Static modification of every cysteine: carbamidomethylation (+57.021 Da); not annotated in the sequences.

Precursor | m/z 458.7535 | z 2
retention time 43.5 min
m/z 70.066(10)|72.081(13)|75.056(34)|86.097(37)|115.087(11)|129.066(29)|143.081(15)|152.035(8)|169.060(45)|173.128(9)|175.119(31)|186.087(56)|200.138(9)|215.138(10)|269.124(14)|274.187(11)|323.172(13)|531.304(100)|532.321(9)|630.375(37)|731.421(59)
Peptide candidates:
#1 GQTVAWVR 99%
Calculated monoisotopic mass: 915.4926 Da
Intensity explained: 65%
Measured neutral mass: 915.492 Da
Stretches of unproven order: G1-Q2, A5-W6
Explained peaks:
m/z 70.066(10) unknown|72.081(13) immonium V|75.056(34) unknown|86.097(37) unknown|115.087(11) unknown|129.066(29) unknown|143.081(15) unknown|152.035(8) unknown|169.060(45) b2-NH3|173.128(9) unknown|175.119(31) y1|186.087(56) b2|200.138(9) unknown|215.138(10) unknown|269.124(14) b3-H2O|274.187(11) y2|323.172(13) unknown|531.304(100) y4|532.321(9) unknown|630.375(37) y5|731.421(59) y6

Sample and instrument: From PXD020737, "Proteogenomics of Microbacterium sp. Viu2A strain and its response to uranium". Sample organism: Microbacterium sp. Shotgun proteomics of the bacterium Microbacterium sp. Viu2A exposed to 10 µM uranyl nitrate versus an unexposed control. Cells were sampled 30 min, 4 h and 24 h after exposure, and proteins were identified against a database derived from the strain's complete genome. Sample conditions: strain: Viu2A. The digesting enzyme was trypsin. Acquisition was done on Q Exactive HF.